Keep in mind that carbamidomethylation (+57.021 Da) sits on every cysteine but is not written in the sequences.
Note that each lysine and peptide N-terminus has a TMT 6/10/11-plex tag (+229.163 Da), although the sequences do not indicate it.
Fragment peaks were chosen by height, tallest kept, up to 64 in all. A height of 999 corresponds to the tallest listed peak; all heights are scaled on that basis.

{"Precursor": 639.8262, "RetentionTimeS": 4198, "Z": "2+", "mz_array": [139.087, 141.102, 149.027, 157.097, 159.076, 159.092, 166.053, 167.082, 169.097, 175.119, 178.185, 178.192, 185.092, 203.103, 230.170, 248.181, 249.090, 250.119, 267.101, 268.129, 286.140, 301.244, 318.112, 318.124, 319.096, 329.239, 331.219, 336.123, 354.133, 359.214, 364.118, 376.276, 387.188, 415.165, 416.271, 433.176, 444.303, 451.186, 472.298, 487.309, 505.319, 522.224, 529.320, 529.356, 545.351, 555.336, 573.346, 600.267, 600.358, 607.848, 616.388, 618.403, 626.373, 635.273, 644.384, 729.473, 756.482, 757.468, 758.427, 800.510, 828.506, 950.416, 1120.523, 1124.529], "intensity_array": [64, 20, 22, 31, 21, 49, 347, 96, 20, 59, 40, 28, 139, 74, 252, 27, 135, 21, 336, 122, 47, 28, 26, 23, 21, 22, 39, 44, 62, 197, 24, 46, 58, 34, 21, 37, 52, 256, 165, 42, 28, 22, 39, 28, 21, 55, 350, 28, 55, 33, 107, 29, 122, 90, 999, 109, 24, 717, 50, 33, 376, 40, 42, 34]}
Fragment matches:
175.119  y1 +R
635.273  y4 +NWC
950.416  y7 +SID
329.239  b1 +V
416.271  b2 +S
529.356  b3 +I
644.384  b4 +D
758.427  b5 +N
318.124  y2-NH3
626.373  b4-H2O
301.244  a1
616.388  a4
159.092  imm(W)
230.170  whole tag
Possible identities: {"VSIDNWCR": "98%"}
PTMs: only the fixed ones
Theoretical neutral mass: 1277.6389 Da
Matched intensity: 29%
From protein: Amyloid beta precursor like protein 2 (APLP2, Q06481)
Protein's organism: Homo sapiens
Neutral mass: 1277.638 Da
Order taken from the database: W6-C7

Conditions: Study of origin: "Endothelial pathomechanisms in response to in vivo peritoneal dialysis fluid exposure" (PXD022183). The sample was taken from Homo sapiens. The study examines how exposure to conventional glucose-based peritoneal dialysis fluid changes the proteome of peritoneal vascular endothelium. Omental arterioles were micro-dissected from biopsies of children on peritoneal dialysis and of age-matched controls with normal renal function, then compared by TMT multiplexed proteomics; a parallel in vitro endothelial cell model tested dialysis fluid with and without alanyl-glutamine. Micro-dissected arteriolar rings lysed in urea/thiourea/CHAPS buffer, FASP tryptic digestion, TMT 10-plex labelling, pooled, high-pH reverse-phase offline fractionation, low-pH nano-LC-MS/MS with data-dependent top-15 HCD on Orbitrap. The digest was prepared with trypsin. Fragmentation was carried out by HCD, with Q Exactive as the instrument.